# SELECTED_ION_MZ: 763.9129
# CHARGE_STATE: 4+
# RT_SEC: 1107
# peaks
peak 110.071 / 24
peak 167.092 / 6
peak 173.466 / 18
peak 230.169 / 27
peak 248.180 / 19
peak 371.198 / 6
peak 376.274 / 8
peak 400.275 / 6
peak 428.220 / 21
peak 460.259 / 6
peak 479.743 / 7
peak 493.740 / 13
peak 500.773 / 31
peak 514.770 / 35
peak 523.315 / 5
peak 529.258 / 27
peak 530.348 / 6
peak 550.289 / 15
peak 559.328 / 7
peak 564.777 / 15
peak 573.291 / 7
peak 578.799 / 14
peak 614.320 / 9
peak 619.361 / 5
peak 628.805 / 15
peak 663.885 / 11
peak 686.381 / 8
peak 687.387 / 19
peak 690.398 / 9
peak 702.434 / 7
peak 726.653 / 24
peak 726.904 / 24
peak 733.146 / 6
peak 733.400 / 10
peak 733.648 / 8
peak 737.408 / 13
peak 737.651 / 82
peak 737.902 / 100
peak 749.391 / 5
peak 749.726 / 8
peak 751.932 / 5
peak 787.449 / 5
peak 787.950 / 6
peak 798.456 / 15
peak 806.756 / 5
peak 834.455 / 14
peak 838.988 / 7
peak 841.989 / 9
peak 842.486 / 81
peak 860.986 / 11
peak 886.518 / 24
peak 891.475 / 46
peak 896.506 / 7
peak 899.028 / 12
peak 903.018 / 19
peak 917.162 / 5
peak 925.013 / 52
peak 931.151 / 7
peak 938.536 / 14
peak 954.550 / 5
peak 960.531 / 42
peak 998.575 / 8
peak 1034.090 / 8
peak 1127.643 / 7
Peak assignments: y1 (376.274), y3 (619.361), y4 (690.398), y6 (886.518), y11++ (842.486), y12++ (899.028), y14++ (998.575), y15++ (1034.090), b3 (523.315), b5++ (371.198), b7++ (428.220), b8++ (493.740), b9++ (529.258), b10++ (564.777), b11++ (628.805), y13-NH3++ (954.550), b15-NH3++ (960.531), internal PIK[TMT6plex]DD (798.456), Imm-H (110.071), whole tag (230.169)
Matches: {"[TMT6plex]-GVHAM[Oxidation]GGMAAQIPIK[TMT6plex]DDPVANEK[TMT6plex]": 0.90}
Formula: C124[13C]12H225N32[15N]3O39S2
Calculated mass: 3051.6454 Da
Precursor error: -7.5 ppm
Explained intensity: 34%
Bond coverage: 12 of 22
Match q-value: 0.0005
Source protein: Malate synthase (CTHT_0012510, G0S166)
Precursor neutral mass: 3051.622 Da
Residues the ladder does not order: G1-H3, A4-M5, P13-D17, P18-V19, N21-E22

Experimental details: The sample derives from Thermochaetoides thermophila. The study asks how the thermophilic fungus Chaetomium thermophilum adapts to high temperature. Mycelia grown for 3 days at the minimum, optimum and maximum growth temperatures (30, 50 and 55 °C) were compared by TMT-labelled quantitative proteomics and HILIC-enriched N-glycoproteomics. The sample: strain: CGMCC 3.17990; material: mycelium; medium: CCM medium; time: 3 days growth; temperature: 30, 50 and 55 °C mixed in one TMT set; fraction: 2. Protein digestion was performed with trypsin. MS2 spectra: HCD, acquired on Q Exactive Plus.